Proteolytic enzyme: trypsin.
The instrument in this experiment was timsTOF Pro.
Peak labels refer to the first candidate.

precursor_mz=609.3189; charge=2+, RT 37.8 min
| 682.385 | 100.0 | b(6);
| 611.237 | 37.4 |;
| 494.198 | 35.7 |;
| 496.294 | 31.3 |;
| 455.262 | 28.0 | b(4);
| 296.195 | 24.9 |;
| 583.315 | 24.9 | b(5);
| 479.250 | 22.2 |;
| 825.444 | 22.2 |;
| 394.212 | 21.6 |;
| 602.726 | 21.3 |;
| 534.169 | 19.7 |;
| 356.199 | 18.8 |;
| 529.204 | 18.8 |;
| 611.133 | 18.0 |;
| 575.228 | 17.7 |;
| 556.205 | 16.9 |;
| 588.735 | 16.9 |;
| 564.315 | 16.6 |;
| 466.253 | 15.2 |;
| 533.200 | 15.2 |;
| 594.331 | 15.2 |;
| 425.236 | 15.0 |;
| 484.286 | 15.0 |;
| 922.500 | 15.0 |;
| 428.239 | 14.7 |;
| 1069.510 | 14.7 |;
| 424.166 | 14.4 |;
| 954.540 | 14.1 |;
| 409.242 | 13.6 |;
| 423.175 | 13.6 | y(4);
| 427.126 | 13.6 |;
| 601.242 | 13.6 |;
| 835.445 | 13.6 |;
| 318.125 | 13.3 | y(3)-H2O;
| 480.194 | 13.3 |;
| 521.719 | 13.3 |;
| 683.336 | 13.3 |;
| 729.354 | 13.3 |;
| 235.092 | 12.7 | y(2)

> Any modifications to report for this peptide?
The answer is no.

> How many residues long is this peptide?
Number of residues: 11.

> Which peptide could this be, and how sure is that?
{"NINIQVISTSE": "very strong"}

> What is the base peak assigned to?
The m/z 682.385 peak is b(6), meaning the first 6 residues (NINIQV), charge 1+.